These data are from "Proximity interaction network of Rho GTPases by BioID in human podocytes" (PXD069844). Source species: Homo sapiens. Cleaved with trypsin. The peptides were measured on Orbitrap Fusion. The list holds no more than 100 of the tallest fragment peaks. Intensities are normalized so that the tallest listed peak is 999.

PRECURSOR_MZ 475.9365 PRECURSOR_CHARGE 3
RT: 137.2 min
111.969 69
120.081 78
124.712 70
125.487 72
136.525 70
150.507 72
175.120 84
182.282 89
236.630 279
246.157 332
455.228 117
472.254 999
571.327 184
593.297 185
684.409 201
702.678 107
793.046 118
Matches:
1) EGDLITLLVPEAR	fairly high
PTMs: none
Formula: C63H108N16O21
Theoretical neutral mass: 1424.7875 Da
Error: +0.1 ppm
Explained intensity: 70%
Bond coverage: 5 of 12
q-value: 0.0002
Interpreted peaks:
- y1, 175.120
- y4 2+, 236.630
- y2, 246.157
- y4-NH3, 455.228
- y4, 472.254
- y5, 571.327
- y6, 684.409